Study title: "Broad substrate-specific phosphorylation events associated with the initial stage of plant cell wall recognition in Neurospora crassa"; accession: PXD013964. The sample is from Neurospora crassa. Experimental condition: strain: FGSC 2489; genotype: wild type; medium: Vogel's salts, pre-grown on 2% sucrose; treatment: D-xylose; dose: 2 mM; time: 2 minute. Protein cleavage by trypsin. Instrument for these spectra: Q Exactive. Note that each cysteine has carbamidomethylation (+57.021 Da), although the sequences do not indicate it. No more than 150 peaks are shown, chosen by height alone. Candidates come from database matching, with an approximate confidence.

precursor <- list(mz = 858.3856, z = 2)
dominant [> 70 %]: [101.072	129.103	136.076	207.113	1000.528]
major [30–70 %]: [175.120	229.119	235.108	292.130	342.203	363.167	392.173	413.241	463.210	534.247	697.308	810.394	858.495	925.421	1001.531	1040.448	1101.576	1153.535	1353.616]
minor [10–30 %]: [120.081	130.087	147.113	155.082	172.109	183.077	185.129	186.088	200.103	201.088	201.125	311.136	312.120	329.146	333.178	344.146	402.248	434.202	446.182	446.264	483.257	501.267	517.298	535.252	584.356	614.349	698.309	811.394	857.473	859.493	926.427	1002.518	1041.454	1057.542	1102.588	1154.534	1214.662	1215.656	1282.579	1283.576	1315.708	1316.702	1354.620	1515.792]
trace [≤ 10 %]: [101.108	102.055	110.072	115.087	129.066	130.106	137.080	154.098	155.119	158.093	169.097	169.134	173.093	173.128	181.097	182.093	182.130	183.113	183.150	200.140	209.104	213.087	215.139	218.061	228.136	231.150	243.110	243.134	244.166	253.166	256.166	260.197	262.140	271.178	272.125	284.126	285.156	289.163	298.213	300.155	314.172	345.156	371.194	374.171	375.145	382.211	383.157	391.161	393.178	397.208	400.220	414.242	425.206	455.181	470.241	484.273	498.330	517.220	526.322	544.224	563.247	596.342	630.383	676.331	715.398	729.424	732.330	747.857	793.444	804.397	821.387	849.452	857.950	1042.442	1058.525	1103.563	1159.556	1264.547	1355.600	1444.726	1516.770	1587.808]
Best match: AYQAELDDLYAAGCR, high, 99%
PTMs: only the fixed ones | Molecular formula: C73H110N20O26S | Calculated monoisotopic mass: 1714.7621 Da | Mass error: -3.2 ppm | Matched intensity: 53% | Bond coverage: 12 of 14 | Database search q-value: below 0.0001 | Organism: Neurospora crassa | Neutral mass: 1714.757 Da | Stretches of unproven order: A1-Y2, G13-C14
Fragment annotation:
101.072,immonium Q
102.055,immonium E
129.066,int. AG
136.076,immonium Y
137.080,immonium Y isotope
158.093,y(1)-NH3
172.109,int. QA-CO
173.093,int. AE-CO
175.120,y(1)
183.077,int. AE-H2O
200.103,int. QA
201.088,int. AE
201.125,int. LD-CO
207.113,a(2)
215.139,int. EL-CO
218.061,int. GC
229.119,int. LD
235.108,b(2)
243.134,int. EL
292.130,int. YQ
311.136,int. QAE-H2O
314.172,int. AEL
329.146,int. QAE
344.146,int. LDD
345.156,b(3)-H2O
363.167,b(3)
375.145,y(3)-NH3
392.173,y(3)
393.178,y(3) isotope
434.202,b(4)
446.182,y(4)-NH3
463.210,y(4)
517.220,y(5)-NH3
534.247,y(5)
535.252,a(5)
563.247,b(5)
676.331,b(6)
697.308,y(6)
698.309,y(6) isotope
732.330,y(13)-H2O++
810.394,y(7)
811.394,y(7) isotope
925.421,y(8)
926.427,y(8) isotope
1040.448,y(9)
1041.454,y(9) isotope
1153.535,y(10)
1154.534,y(10) isotope
1282.579,y(11)
1283.576,y(11) isotope
1353.616,y(12)
1354.620,y(12) isotope